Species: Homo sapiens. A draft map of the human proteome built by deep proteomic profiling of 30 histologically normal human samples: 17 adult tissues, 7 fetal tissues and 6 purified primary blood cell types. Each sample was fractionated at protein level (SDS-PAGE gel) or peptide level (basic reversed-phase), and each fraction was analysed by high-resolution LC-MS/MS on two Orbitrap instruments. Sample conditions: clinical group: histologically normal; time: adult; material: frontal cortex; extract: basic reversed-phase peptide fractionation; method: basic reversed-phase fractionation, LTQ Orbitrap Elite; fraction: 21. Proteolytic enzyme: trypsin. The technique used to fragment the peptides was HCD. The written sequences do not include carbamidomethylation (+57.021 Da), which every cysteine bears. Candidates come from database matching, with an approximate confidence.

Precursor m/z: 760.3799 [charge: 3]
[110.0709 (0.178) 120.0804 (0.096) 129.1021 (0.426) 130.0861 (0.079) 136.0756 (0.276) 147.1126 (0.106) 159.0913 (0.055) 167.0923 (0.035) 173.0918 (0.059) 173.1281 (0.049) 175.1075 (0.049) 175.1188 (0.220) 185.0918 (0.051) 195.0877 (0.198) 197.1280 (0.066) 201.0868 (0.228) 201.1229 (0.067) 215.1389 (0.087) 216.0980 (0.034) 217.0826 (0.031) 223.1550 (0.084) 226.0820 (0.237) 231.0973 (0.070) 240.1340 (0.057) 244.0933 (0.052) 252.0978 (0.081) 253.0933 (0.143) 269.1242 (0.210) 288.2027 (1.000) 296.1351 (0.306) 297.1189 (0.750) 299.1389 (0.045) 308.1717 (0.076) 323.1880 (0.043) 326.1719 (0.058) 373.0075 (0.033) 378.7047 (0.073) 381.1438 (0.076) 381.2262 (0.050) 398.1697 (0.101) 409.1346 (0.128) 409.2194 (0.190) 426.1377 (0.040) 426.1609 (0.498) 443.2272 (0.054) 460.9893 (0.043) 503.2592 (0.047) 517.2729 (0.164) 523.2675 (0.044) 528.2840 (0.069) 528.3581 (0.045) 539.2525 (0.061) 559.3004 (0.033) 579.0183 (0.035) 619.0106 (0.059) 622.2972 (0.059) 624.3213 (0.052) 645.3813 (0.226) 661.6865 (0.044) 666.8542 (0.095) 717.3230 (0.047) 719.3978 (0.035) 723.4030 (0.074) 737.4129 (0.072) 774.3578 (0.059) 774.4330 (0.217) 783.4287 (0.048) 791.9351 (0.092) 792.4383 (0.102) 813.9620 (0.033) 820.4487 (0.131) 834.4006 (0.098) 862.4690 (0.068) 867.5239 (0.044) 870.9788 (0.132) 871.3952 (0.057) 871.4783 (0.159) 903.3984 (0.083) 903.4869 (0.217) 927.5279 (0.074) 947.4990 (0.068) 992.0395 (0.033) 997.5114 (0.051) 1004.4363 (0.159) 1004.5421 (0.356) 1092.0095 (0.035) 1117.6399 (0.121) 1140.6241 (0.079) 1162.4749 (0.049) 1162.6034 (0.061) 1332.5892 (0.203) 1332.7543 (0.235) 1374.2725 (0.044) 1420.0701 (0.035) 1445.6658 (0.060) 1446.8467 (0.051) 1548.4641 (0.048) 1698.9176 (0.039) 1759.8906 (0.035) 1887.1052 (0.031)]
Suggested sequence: [Gln->pyro-Glu]-QNAELTGHISQLTEEKNDLR (prob. 99%)
Calculated monoisotopic mass: 2278.1190 Da; Protein: A-kinase anchor protein 9 (AKAP9, Q99996); Location: 3591-3610; Protein's organism: Homo sapiens; Measured neutral mass: 2278.118 Da; Order taken from the database: Q1-N2, L5-Q11, L12-E15, N17-D18
Peak assignments: 175.1188 = y1; 288.2027 = y2; 517.2729 = y4; 323.1880 = y5++; 559.3004 = y9++; 226.0820 = b2; 297.1189 = b3; 426.1609 = b4; 378.7047 = y6-H2O++; 443.2272 = y7-H2O++; 409.1346 = b4-NH3; 269.1242 = a3; 398.1697 = a4; 296.1351 = int. TGH; 308.1717 = int. GHI; 409.2194 = int. LTGH; 110.0709 = immonium H